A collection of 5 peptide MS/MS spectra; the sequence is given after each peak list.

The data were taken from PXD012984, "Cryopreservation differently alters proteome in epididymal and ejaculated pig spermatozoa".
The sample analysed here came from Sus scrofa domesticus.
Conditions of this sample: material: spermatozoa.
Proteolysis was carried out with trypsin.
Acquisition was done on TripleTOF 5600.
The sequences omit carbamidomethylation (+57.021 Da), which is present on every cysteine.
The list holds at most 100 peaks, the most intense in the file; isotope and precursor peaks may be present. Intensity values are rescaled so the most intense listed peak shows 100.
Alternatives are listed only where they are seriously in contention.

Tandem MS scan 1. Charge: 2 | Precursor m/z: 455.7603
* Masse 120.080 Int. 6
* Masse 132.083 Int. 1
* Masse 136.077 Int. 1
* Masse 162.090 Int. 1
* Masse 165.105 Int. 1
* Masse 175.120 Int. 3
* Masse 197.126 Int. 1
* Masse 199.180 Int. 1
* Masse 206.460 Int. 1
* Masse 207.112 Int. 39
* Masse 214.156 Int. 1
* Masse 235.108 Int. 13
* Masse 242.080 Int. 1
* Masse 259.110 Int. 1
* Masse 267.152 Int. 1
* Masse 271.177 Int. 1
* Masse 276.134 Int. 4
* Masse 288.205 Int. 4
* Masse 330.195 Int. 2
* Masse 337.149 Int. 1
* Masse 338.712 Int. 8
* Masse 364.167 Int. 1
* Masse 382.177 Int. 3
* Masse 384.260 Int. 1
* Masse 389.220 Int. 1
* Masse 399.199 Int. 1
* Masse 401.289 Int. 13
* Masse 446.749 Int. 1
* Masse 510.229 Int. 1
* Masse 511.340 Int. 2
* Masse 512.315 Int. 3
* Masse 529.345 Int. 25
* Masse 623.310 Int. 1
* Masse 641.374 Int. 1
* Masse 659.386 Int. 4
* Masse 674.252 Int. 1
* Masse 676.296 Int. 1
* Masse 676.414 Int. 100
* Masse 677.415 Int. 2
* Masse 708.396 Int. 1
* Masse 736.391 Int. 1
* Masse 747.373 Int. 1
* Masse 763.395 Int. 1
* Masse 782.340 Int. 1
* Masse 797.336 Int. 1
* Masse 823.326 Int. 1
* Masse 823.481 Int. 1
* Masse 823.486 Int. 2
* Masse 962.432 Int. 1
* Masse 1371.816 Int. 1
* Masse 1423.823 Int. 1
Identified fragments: 175.12 (y1), 288.21 (y2), 401.29 (y3), 529.35 (y4), 676.41 (y5), 338.71 (y5^2), 823.48 (y6), 235.11 (b2), 382.18 (b3), 510.23 (b4), 623.31 (b5), 736.39 (b6), 271.18 (y2-17), 384.26 (y3-17), 512.32 (y4-17), 659.39 (y5-17), 330.20 (y5-17^2), 364.17 (b3-18), 207.11 (a2), 446.75 (prec-18^2), 276.13 (int FQ), 389.22 (int FQL), 120.08 (imm(F)), 677.42 (y5+i)
Peptide call: SFFQLLR
Assignment confidence: 99%
Next best: -
Chemical formula: C44H67N11O10 | Calculated mass: 909.5072 Da | Explained intensity: 93% | Residues whose order the peaks leave open: none

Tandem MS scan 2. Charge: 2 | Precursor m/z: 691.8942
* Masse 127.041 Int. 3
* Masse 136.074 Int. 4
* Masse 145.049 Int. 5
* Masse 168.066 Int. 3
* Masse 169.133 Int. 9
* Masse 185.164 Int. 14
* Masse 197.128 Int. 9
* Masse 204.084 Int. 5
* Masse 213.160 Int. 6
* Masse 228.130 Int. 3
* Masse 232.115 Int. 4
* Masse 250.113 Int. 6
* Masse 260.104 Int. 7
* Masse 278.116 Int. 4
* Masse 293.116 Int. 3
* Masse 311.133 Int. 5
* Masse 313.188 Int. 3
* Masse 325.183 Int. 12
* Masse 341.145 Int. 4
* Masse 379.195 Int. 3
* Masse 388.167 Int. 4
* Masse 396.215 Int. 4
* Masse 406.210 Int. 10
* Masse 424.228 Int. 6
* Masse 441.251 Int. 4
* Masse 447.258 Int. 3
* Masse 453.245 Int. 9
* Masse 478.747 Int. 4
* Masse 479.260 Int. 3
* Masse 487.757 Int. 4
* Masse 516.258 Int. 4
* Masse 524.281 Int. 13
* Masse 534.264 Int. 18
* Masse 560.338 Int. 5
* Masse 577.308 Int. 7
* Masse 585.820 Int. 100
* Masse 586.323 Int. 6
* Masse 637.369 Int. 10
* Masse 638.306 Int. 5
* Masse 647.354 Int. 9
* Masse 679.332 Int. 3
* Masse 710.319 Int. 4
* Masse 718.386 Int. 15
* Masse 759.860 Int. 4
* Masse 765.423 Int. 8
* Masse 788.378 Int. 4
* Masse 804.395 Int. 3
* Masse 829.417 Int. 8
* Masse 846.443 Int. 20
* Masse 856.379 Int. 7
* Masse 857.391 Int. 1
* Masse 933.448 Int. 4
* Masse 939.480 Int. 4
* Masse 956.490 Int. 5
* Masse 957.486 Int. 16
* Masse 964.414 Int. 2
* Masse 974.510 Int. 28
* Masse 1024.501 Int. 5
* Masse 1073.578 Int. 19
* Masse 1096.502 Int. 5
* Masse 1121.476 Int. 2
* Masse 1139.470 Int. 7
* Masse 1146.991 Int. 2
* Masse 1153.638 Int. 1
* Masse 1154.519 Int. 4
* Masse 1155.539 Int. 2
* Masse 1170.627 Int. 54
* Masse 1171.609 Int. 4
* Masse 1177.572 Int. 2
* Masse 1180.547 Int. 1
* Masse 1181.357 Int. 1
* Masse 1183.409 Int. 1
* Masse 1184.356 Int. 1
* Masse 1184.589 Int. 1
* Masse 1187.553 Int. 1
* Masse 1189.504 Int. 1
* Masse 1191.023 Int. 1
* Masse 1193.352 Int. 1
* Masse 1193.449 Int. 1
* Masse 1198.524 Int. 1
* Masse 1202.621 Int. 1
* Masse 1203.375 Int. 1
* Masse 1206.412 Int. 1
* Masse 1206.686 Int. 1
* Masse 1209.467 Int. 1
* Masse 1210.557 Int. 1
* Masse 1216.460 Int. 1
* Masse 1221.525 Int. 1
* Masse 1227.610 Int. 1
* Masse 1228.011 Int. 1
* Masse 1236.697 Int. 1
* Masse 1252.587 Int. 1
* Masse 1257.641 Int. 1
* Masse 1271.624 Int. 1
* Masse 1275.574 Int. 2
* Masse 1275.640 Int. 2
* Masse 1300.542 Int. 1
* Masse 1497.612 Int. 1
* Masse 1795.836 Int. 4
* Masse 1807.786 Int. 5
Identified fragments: 406.21 (y3), 534.26 (y4), 647.35 (y5), 718.39 (y6), 846.44 (y7), 974.51 (y8), 487.76 (y8^2), 1073.58 (y9), 1170.63 (y10), 585.82 (y10^2), 213.16 (b2), 1236.70 (b11), 516.26 (y4-18), 829.42 (y7-17), 957.49 (y8-17), 577.31 (y10-17^2), 185.16 (a2), 169.13 (int PV-28), 197.13 (int PV), 260.10 (int QM), 313.19 (int QAI), 388.17 (int QMQ), 453.25 (int PVQQ), 524.28 (int PVQQA), 637.37 (int PVQQAI), 586.32 (y10^2+i)
Peptide call: VIPVQQAIQMQK
Assignment confidence: 99%
Next best: -
Chemical formula: C61H107N17O17S | Calculated mass: 1381.7752 Da | Explained intensity: 66% | Protein: Uncharacterized protein (A0A8D0JYD7) | Protein's organism: Sus scrofa | Residues whose order the peaks leave open: V1-I2, M10-Q11

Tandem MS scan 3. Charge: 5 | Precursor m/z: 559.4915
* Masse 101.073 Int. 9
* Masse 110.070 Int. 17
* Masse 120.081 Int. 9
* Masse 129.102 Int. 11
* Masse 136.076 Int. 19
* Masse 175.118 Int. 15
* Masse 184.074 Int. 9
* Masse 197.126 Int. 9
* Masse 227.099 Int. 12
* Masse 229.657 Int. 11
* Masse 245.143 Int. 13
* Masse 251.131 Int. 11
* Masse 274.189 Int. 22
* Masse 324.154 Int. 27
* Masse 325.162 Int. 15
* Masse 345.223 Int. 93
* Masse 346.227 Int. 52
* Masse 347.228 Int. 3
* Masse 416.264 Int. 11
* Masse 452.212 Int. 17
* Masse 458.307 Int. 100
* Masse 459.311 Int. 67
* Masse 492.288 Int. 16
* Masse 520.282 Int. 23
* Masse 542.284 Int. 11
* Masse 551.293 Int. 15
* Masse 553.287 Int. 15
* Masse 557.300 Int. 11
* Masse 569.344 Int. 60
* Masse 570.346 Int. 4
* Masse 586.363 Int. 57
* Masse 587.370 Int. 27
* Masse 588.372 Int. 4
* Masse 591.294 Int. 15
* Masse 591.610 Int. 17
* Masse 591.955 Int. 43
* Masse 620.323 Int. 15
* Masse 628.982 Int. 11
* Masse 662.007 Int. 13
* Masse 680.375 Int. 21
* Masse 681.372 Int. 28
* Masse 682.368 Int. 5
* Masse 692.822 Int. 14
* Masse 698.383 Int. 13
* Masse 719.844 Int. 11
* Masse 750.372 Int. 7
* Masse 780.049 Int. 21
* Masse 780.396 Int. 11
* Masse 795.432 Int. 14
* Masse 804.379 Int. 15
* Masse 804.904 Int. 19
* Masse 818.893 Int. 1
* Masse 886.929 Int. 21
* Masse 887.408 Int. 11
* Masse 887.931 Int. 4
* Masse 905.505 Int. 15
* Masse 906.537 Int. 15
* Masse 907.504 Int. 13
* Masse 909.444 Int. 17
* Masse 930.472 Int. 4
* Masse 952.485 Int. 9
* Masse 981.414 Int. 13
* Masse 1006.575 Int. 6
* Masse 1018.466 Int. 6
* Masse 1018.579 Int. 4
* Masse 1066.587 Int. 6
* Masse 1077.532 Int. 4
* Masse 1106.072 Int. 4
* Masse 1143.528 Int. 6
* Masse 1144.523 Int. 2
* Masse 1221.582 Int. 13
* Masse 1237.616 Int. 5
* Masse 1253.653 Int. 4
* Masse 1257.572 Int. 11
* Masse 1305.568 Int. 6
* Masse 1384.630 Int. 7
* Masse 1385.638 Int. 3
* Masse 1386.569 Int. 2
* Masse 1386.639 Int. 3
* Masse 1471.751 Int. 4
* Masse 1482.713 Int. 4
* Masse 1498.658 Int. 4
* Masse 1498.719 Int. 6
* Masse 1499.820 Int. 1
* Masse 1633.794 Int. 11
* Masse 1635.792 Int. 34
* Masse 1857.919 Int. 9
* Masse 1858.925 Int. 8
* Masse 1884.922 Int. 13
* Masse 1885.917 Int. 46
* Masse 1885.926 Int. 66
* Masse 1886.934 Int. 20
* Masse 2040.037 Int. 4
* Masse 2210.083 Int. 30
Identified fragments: 175.12 (y1), 274.19 (y2), 345.22 (y3), 458.31 (y4), 229.66 (y4^2), 586.36 (y5), 907.50 (y15^2), 1384.63 (b12), 692.82 (b12^2), 591.29 (b15^3), 1884.92 (b16), 628.98 (b16^3), 569.34 (y5-17), 698.38 (y6-17), 795.43 (y7-17), 324.15 (int PPE), 452.21 (int PPEQ), 110.07 (imm(H)), 136.08 (imm(Y)), 570.35 (y5-17+i), 587.37 (y5+i), 588.37 (y5+2i), 1385.64 (b12+i), 1386.64 (b12+2i)
Peptide call: GCGPEKDHVYLQLHHLPPEQLAVR
Assignment confidence: 90%
Next best: -
Chemical formula: C124H193N37O35S | Calculated mass: 2792.4181 Da | Explained intensity: 37% | Residues whose order the peaks leave open: G1-V9, Y10-Q12, L13-H15, P17-E19

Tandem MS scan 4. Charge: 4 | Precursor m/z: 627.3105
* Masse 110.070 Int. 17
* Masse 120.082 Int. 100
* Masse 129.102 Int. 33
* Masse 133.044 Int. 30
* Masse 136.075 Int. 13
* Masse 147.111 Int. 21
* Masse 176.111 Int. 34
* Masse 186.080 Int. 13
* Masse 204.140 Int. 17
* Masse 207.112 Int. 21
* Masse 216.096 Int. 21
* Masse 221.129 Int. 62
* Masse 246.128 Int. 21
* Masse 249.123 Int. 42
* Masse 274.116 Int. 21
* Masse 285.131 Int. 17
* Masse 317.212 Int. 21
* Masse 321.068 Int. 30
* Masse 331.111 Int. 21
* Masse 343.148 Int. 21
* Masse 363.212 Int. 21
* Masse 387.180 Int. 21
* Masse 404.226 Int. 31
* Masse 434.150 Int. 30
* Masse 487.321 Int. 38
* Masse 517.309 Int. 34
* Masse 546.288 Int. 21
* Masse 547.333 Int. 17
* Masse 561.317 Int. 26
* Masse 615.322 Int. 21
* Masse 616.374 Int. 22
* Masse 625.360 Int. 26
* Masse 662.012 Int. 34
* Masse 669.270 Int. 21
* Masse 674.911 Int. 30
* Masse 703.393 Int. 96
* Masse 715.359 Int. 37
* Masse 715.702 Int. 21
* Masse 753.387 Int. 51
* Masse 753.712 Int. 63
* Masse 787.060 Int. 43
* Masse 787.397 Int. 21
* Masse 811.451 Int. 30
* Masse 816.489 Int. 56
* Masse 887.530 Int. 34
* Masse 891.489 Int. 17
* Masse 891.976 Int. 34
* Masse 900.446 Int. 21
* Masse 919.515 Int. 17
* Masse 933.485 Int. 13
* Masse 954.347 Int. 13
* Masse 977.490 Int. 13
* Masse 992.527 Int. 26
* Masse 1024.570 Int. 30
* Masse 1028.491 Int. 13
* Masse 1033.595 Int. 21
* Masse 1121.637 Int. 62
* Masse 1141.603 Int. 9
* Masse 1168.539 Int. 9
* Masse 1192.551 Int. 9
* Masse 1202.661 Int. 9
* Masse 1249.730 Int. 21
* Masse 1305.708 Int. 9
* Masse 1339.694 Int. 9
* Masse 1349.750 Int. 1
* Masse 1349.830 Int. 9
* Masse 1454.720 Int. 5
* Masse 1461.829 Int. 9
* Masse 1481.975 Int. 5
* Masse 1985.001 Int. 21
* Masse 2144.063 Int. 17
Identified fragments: 147.11 (y1), 487.32 (y5), 616.37 (y6), 703.39 (y7), 816.49 (y8), 887.53 (y9), 1024.57 (y10), 1121.64 (y11), 561.32 (y11^2), 1249.73 (y12), 625.36 (y12^2), 674.91 (y13^2), 811.45 (y15^2), 891.49 (y16^2), 992.53 (y18^2), 662.01 (y18^3), 2144.06 (y19), 715.36 (y19^3), 753.39 (y20^3), 787.06 (y21^3), 249.12 (b2), 129.10 (y1-18), 933.49 (y17-17^2), 221.13 (a2), 216.10 (int TN), 321.07 (int CC), 363.21 (int KPH), 434.15 (int CCI), 110.07 (imm(H)), 120.08 (imm(F)), 133.04 (imm(C(cam))), 787.40 (y21^3+i)
Peptide call: FTNCTTCCIVKPHAISEGLLGK
Assignment confidence: 99%
Next best: -
Chemical formula: C107H176N30O33S3 | Calculated mass: 2505.2178 Da | Explained intensity: 62% | Residues whose order the peaks leave open: C8-I9, G18-G21

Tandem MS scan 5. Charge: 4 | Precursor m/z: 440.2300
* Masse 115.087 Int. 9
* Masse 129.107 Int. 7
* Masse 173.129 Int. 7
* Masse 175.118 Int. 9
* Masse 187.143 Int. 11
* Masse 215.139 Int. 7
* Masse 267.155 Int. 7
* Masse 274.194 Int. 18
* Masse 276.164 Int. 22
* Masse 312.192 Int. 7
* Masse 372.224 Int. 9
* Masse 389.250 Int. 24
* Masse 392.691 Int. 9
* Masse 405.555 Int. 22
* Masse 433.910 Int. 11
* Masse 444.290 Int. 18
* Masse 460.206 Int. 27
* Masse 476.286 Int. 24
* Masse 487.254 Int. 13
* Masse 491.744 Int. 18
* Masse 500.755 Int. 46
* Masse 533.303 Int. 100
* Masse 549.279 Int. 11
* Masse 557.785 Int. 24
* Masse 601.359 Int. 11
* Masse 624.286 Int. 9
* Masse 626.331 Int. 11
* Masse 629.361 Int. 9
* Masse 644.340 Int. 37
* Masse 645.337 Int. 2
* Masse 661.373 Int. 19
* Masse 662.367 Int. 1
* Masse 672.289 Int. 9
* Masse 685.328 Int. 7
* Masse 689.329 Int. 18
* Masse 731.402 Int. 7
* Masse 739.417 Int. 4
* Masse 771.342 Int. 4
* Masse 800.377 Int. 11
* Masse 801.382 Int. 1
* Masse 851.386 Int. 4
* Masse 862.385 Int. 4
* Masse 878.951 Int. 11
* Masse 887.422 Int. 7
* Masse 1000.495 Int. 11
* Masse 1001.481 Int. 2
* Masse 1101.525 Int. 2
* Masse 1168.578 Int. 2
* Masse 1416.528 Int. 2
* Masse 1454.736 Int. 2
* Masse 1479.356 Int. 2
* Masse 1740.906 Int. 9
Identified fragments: 175.12 (y1), 276.16 (y2), 389.25 (y3), 476.29 (y4), 533.30 (y5), 267.16 (y5^2), 661.37 (y6), 460.21 (b4), 672.29 (b6), 800.38 (b7), 887.42 (b8), 1000.50 (b9), 500.76 (b9^2), 549.28 (b10^2), 685.33 (b13^2), 372.22 (y3-17), 644.34 (y6-17), 491.74 (b9-18^2), 187.14 (int LT-28), 215.14 (int LT), 801.38 (b7+i)
Peptide call: KSEDPDKSLPQGSLTR
Assignment confidence: 99%
Next best: -
Chemical formula: C73H124N22O28 | Calculated mass: 1756.8955 Da | Explained intensity: 61% | Residues whose order the peaks leave open: K1-D4, P5-D6